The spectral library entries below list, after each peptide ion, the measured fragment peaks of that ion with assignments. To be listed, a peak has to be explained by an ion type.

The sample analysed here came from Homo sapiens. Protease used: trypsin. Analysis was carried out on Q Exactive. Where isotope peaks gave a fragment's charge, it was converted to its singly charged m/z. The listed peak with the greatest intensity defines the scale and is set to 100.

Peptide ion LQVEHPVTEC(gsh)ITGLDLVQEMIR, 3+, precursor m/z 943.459
175.118 = 10 y1 / 225.123 = 4 b2-NH3 / 242.149 = 30 b2 / 341.217 = 9 b3 / 387.186 = 4 int. TGLD / 419.243 = 10 y3 /
470.260 = 6 b4 / 548.285 = 10 y4 / 579.324 = 7 a5 / 607.318 = 31 b5 / 676.342 = 42 y5 / 775.411 = 52 y6 /
803.437 = 18 b7 / 888.494 = 40 y7 / 1003.519 = 78 y8 / 1033.524 = 21 b9 / 1116.603 = 22 y9 / 1173.625 = 96 y10 /
1274.671 = 100 y11 / 1294.110 = 15 y20++ / 1387.758 = 8 y12 / 1441.611 = 10 b10 / 1940.866 = 9 b15 / 2222.044 = 13 y17
Estimated confidence: 90%

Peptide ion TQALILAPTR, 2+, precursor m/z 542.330
175.118 = 23 y1 / 230.112 = 47 b2 / 301.150 = 42 b3 / 414.231 = 11 b4 / 444.256 = 31 y4 / 557.337 = 59 y5 /
670.427 = 48 y6 / 783.506 = 32 y7 / 854.539 = 100 y8
Estimated confidence: 99%

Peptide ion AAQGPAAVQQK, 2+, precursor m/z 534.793
143.081 = 10 b2 / 147.112 = 9 y1 / 240.133 = 8 int. PAA / 257.123 = 6 int. AQG / 258.142 = 6 y2-NH3 / 271.138 = 6 b3 /
371.214 = 21 y7++ / 385.219 = 8 y3-H2O / 403.229 = 10 y3 / 408.188 = 10 b5-NH3 / 502.299 = 26 y4 / 573.335 = 12 y5 /
741.423 = 56 y7 / 798.442 = 100 y8 / 909.480 = 9 y9-NH3
Estimated confidence: 99%

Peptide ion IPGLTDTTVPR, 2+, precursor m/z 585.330
155.080 = 9 int. PG / 175.118 = 1 y1 / 183.148 = 2 a2 / 211.143 = 2 b2 / 255.143 = 3 y2-NH3 / 268.164 = 11 b3 /
272.169 = 6 y2 / 371.238 = 2 y3 / 472.286 = 1 y4 / 484.238 = 4 int. PGLTD / 519.782 = 7 y10-H2O++ / 573.333 = 16 y5 /
688.358 = 12 y6 / 789.405 = 30 y7 / 902.494 = 8 y8 / 959.508 = 38 y9 / 1056.561 = 100 y10 / 1169.648 = 32 prec
Estimated confidence: 99%

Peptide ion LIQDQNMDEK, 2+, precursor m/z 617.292
199.180 = 78 a2 / 216.097 = 12 int. QD-CO / 227.176 = 14 b2 / 244.093 = 8 int. QD / 258.143 = 11 y2-H2O / 276.154 = 9 y2 /
522.218 = 9 y4 / 636.261 = 10 y5 / 879.346 = 41 y7 / 989.399 = 40 y8-H2O / 990.382 = 34 y8-NH3 / 1007.411 = 100 y8 /
1120.482 = 12 y9
Estimated confidence: 99%